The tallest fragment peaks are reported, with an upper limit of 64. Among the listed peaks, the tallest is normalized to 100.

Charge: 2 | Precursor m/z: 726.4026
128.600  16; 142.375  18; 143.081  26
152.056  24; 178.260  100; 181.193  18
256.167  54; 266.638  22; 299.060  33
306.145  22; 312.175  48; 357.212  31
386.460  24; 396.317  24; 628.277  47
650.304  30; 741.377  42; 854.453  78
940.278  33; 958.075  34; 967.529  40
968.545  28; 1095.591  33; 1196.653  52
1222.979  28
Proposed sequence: [Carbamyl]-VLTQLLLNSDHR, likely, 75%
Observed mass: 1450.791 Da
Ion assignments:
128.600  16 <unassigned>; 142.375  18 <unassigned>; 143.081  26 <b1>
152.056  24 <unassigned>; 178.260  100 <unassigned>; 181.193  18 <unassigned>
256.167  54 <b2>; 266.638  22 <unassigned>; 299.060  33 <unassigned>
306.145  22 <unassigned>; 312.175  48 <y2>; 357.212  31 <b3>
386.460  24 <unassigned>; 396.317  24 <unassigned>; 628.277  47 <y5>
650.304  30 <unassigned>; 741.377  42 <y6>; 854.453  78 <y7>
940.278  33 <unassigned>; 958.075  34 <unassigned>; 967.529  40 <y8>
968.545  28 <unassigned>; 1095.591  33 <y9>; 1196.653  52 <y10>
1222.979  28 <unassigned>

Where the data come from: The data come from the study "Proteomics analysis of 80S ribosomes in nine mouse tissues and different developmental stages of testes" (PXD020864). Organism: Mus musculus. Conditions of this sample: material: kidney; time: adult; extract: 80S ribosome (monosome) proteins. The enzyme used for digestion was trypsin. Instrument used: Orbitrap Fusion Lumos. Fragmentation used: HCD.